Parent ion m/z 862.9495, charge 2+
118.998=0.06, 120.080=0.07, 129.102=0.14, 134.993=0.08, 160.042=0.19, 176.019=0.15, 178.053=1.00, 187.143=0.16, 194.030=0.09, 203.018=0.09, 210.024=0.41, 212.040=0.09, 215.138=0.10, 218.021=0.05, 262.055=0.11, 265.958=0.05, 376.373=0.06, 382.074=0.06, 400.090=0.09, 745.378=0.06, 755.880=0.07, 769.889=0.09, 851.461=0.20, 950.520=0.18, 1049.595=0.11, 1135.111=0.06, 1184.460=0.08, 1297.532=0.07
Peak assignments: y8 851.461; y9 +V 950.520; y10 +V 1049.595; y14++ 755.880; b2 +TL 215.138; y1-H2O 129.102; a2 187.143; imm(F) 120.080
Candidate peptides:
#1 TLTDNMVVGVSKGFEK [90%]
Modifications: none
Elemental formula: C75H125N19O25S
Precursor error: +1.7 ppm
Bonds covered: 4 of 15
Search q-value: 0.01

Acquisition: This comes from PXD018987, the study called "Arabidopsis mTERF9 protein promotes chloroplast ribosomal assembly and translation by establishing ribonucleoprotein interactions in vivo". Sample species: Arabidopsis thaliana. Enzyme: trypsin. Instrument = Q Exactive.